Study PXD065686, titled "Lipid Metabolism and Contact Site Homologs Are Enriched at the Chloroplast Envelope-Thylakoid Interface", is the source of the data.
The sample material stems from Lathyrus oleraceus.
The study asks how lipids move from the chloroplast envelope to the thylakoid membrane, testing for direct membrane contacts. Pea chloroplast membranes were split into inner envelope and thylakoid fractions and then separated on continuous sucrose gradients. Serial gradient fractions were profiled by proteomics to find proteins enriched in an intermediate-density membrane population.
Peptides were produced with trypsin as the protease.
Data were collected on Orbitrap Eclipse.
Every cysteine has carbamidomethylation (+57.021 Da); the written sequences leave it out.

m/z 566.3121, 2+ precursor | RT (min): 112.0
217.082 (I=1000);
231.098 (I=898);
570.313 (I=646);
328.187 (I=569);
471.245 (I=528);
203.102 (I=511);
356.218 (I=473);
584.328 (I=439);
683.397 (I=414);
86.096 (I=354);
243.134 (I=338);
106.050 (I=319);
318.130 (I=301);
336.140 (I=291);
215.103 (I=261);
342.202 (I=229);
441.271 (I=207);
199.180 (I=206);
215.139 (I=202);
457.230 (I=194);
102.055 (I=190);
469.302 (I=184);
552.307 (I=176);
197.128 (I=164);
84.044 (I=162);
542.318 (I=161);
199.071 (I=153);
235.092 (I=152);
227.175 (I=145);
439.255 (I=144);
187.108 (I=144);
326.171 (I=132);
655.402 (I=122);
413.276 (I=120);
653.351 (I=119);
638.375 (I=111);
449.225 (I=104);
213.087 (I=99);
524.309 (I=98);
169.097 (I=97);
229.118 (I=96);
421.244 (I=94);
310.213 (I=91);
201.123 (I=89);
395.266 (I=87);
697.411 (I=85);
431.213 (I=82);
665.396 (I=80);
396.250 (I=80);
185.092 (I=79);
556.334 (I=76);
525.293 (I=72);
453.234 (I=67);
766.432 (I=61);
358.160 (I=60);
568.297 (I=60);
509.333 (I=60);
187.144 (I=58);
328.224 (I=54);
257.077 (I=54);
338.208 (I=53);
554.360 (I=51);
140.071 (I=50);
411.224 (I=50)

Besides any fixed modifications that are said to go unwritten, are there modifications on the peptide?
No modifications to list.

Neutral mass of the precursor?
1130.610 Da, the result of (m/z minus 1.00728) times 2.

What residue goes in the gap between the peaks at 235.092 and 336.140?
Difference 101.048, in line with threonine (T) (residue mass 101.048).

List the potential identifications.
1. VDLIELITES (near certain, 99%)

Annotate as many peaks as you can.
84.044 imm E-H2O
86.096 imm L/I
102.055 imm E
106.050 y1
187.108 a2
215.103 b2
217.082 y2-H2O
235.092 y2
310.213 int LIT-H2O
318.130 y3-H2O
328.187 b3
328.224 int LIT
336.140 y3
338.208 int LIE-H2O
342.202 int DLI
356.218 int LIE
413.276 a4
431.213 y4-H2O
441.271 b4
449.225 y4
469.302 int LIEL
471.245 int DLIE
542.318 a5
552.307 b5-H2O
570.313 b5
655.402 a6
683.397 b6

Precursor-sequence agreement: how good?
The error is +2.3 ppm, given a calculated m/z of 566.3108.

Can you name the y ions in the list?
y1, y2, y3 and y4.

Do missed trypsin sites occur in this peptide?
None.